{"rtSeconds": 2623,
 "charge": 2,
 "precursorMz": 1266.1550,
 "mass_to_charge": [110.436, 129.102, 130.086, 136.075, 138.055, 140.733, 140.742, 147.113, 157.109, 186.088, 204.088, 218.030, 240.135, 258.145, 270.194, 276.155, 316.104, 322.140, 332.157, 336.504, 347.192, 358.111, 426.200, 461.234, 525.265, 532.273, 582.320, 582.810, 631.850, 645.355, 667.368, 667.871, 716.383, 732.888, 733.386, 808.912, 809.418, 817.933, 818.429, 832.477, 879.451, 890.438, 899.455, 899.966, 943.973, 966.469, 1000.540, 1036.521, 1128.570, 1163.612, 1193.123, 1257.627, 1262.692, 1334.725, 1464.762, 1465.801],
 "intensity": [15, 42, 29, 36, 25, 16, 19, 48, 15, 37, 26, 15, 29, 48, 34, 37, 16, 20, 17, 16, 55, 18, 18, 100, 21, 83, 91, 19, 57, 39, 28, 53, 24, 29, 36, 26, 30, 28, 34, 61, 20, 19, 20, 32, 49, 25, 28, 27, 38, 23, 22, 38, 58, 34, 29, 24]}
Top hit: RLPHLTNPYAVAMTSYALANAEK
Certainty: 0.99
Mods: none | Calculated monoisotopic mass: 2530.3002 Da | Mass error: -1.9 ppm | Explained intensity: 68%
Fragment annotation: 129.102 (y1-H2O), 130.086 (y1-NH3), 136.075 (imm. Y), 147.113 (y1), 186.088 (AN internal), 258.145 (y2-H2O), 270.194 (b2), 276.155 (y2), 322.140 (SYA internal), 332.157 (PYA internal), 347.192 (y3), 461.234 (y4), 532.273 (y5), 631.850 (b11++), 645.355 (y6), 667.368 (b12++), 716.383 (y7), 732.888 (b13++), 733.386 (b13++ 13C), 817.933 (b15-H2O++), 818.429 (b15-NH3++), 832.477 (b7), 879.451 (y8), 899.455 (b16-H2O++), 899.966 (b16-NH3++), 943.973 (b17++), 1000.540 (b18++), 1128.570 (b21++), 1163.612 (b10), 1193.123 (b22++), 1257.627 (precursor-NH3++), 1262.692 (b11), 1464.762 (b13)

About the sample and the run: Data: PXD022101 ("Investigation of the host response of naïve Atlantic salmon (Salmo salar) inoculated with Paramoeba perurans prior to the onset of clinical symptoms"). Sample: Salmo salar. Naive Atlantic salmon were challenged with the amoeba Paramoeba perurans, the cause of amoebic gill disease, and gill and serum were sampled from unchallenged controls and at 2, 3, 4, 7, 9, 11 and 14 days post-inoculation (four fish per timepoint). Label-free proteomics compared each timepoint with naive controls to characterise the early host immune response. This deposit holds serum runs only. Sample details: material: blood serum. Proteolysis was carried out with trypsin. Instrument and fragmentation method: Q Exactive, HCD.